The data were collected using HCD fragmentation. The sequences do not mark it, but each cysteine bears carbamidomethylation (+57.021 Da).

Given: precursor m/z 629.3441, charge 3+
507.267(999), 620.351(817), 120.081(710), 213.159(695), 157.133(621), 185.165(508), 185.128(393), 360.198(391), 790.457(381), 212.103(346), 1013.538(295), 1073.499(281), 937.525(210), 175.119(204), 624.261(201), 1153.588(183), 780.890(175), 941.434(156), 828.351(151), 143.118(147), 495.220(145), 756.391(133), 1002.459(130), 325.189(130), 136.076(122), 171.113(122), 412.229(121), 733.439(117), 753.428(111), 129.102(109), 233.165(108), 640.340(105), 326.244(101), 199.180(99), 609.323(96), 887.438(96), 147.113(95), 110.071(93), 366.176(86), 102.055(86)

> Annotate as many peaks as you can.
y1 +R (175.12), y3 +AN (360.20), y4 +F (507.27), y5 +L (620.35), y6 +I (733.44), y7 +G (790.46), y8 +F (937.53), y14++ (780.89), b2 +VI (213.16), b3 +L (326.24), b11 (1153.59), a2 (185.17), internal GI-CO (143.12), internal GI (171.11), internal PN (212.10), internal PGPN (366.18), internal PGPNE (495.22), internal PGPNEE (624.26), imm E (102.06), imm F (120.08)

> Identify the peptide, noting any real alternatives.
{"VILPGPNEEFGILFANR": 0.99}

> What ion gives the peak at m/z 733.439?
You are looking at y6 at m/z 733.439, which corresponds to the last 6 residues (ILFANR), charge 1+.

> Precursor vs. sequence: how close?
m/z calculated: 629.3439. Resulting error: +0.4 ppm.

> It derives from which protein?
Fascin-3 (FSCN3, Q9NQT6), residues 370 to 386.